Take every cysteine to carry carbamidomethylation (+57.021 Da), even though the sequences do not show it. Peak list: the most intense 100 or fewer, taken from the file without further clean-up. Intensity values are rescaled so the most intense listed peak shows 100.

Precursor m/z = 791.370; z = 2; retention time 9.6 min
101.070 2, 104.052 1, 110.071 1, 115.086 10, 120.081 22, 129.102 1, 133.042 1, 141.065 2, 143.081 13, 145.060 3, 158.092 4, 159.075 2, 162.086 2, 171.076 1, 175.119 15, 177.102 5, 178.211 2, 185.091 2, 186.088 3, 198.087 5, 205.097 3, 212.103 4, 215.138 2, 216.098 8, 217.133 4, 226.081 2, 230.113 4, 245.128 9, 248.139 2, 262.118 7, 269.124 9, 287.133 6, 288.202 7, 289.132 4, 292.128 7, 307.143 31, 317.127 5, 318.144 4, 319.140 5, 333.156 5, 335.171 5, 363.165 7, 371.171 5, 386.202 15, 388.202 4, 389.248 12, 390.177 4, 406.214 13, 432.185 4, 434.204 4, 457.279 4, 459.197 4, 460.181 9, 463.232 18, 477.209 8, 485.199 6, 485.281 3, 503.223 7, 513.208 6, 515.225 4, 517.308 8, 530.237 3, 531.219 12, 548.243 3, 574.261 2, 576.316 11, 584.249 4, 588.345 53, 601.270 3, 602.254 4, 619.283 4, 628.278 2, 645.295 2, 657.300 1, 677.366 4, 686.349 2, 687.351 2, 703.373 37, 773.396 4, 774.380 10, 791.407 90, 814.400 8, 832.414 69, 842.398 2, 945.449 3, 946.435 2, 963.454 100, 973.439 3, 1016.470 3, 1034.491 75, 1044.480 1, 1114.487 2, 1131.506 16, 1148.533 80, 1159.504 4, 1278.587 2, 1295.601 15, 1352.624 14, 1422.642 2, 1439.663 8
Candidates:
* AASGFNAMEDAQTLR - 0.99
Modified residues: none | Elemental formula: C65H104N20O24S | Calculated mass: 1580.7253 Da | Intensity explained: 68% | Bond coverage: 13 of 14 | Residues the ladder does not order: none
Peak labels:
101.070: Imm-Q
104.052: Imm-M
115.086: a2
120.081: Imm-F
141.065: int AS-H2O
143.081: b2
145.060: int SG
158.092: y1-NH3
159.075: int AS
175.119: y1
177.102: int GF-CO
186.088: int NA
198.087: int ASG-H2O
205.097: int GF
212.103: b3-H2O
215.138: int TL
216.098: int ASG
230.113: b3
262.118: int FN
269.124: b4-H2O
287.133: b4
288.202: y2
292.128: int SGF
317.127: int NAM
319.140: int GFN
333.156: int FNA
363.165: int ASGF
389.248: y3
390.177: int GFNA
434.204: b5
517.308: y4
530.237: b6-H2O
531.219: b6-NH3
548.243: b6
588.345: y5
601.270: b7-H2O
602.254: b7-NH3
619.283: b7
686.349: y6-NH3
703.373: y6
814.400: y7-H2O
832.414: y7
945.449: y8-H2O
946.435: y8-NH3
963.454: y8
1034.491: y9
1131.506: y10-NH3
1148.533: y10
1295.601: y11
1352.624: y12
1439.663: y13

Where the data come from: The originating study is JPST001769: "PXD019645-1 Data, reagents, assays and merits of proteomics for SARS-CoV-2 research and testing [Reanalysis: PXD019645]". enzyme=trypsin. The experiment used Orbitrap Fusion Lumos as its mass spectrometer.